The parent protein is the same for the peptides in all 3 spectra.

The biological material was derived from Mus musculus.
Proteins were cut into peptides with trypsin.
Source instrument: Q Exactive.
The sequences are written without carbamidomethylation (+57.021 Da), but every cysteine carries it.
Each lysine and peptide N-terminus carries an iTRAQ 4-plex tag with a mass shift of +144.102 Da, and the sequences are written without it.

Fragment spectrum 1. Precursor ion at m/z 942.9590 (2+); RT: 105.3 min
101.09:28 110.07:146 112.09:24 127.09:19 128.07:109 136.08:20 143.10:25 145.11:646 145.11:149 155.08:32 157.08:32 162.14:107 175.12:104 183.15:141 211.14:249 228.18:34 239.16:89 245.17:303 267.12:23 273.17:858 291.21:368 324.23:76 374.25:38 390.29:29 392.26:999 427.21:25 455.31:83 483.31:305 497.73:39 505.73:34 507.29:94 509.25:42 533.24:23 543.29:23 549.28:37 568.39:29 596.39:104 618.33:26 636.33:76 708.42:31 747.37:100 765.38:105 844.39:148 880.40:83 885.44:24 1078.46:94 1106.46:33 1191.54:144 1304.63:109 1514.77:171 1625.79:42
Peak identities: 291.21: y1 +K | 392.26: y2 +T | 507.29: y3 +D | 636.33: y4 +E | 765.38: y5 +E | 880.40: y6 +D | 273.17: b1 +Q | 483.31: b3 +PL | 596.39: b4 +L | 374.25: y2-H2O | 618.33: y4-H2O | 747.37: y5-H2O | 1078.46: y8-H3PO4 | 1191.54: y9-H3PO4 | 1304.63: y10-H3PO4 | 1514.77: y12-H3PO4 | 245.17: a1 | 455.31: a3 | 568.39: a4 | 183.15: internal PL-CO | 211.14: internal PL | 324.23: internal PLL | 145.11: tag ion
Likeliest peptide: QPLLLS[+79.9663]EDEEDTK
Confidence in the match: very strong, 99%

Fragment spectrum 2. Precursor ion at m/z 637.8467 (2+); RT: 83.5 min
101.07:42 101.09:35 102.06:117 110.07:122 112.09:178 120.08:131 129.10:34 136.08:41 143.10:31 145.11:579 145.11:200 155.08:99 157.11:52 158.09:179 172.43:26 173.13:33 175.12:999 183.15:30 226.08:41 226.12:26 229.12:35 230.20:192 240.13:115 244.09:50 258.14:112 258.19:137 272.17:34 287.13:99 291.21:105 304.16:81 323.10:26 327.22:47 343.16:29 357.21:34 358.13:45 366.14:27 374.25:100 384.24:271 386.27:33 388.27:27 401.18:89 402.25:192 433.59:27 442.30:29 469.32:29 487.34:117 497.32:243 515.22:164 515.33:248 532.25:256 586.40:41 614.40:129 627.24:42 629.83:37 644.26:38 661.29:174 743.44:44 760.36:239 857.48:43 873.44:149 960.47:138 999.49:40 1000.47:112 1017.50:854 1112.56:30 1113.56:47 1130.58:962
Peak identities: 175.12: y1 +R | 304.16: y2 +E | 532.25: y4 +NN | 661.29: y5 +E | 760.36: y6 +V | 873.44: y7 +L | 960.47: y8 +S | 1017.50: y9 +G | 258.19: b1 +L | 402.25: b3 +GS | 515.33: b4 +L | 614.40: b5 +V | 743.44: b6 +E | 857.48: b7 +N | 157.11: y1-H2O | 158.09: y1-NH3 | 287.13: y2-NH3 | 401.18: y3-NH3 | 515.22: y4-NH3 | 644.26: y5-NH3 | 999.49: y9-H2O | 1000.47: y9-NH3 | 384.24: b3-H2O | 497.32: b4-H2O | 230.20: a1 | 374.25: a3 | 487.34: a4 | 586.40: a5 | 226.08: internal EN-H2O | 229.12: internal VE | 240.13: internal GSL-H2O | 244.09: internal EN | 258.14: internal GSL | 343.16: internal VEN | 357.21: internal GSLV | 358.13: internal ENN | 102.06: immonium E | 112.09: immonium R-NH3 | 145.11: tag ion
Likeliest peptide: LGSLVENNER
Confidence in the match: very strong, 99%

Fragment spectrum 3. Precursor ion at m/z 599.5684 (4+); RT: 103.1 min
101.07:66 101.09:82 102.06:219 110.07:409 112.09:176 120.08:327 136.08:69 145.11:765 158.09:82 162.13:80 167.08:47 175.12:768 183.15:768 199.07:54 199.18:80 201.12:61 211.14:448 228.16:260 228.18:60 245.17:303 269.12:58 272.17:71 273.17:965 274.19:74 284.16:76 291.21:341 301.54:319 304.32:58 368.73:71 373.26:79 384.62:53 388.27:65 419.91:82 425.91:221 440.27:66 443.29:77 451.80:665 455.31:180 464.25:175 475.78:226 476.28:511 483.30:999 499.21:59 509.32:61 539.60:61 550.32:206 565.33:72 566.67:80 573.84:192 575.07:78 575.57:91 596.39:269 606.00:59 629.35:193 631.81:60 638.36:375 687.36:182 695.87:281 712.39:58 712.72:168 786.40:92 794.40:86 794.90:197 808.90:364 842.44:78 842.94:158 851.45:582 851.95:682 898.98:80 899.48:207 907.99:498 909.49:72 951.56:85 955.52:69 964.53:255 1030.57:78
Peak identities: 175.12: y1 +R | 274.19: y2 +V | 373.26: y3 +V | 451.80: y6++ +TKR | 301.54: y6+++ | 509.32: y7++ +D | 573.84: y8++ +E | 638.36: y9++ +E | 425.91: y9+++ | 695.87: y10++ +D | 464.25: y10+++ | 273.17: b1 +Q | 483.30: b3 +PL | 596.39: b4 +L | 158.09: y1-NH3 | 443.29: y6-NH3++ | 565.33: y8-NH3++ | 629.35: y9-H2O++ | 687.36: y10-NH3++ | 794.90: y12-H3PO4++ | 851.45: y13-H3PO4++ | 907.99: y14-H3PO4++ | 964.53: y15-H3PO4++ | 245.17: a1 | 455.31: a3 | 575.07: parent-H3PO4++++ | 183.15: internal PL-CO | 211.14: internal PL | 101.07: immonium Q | 102.06: immonium E | 112.09: immonium R-NH3 | 145.11: tag ion | 851.95: y13-H3PO4++ isotope
Likeliest peptide: QPLLLS[+79.9663]EDEEDTKRVVR
Confidence in the match: very strong, 99%

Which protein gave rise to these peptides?
Eukaryotic translation initiation factor 3 subunit C (Eif3c, Q8R1B4).

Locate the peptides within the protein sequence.
QPLLLSEDEEDTK (34-46), QPLLLSEDEEDTKRVVR (34-50), LGSLVENNER (861-870).

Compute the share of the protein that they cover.
27 of 911 residues, which is 3%.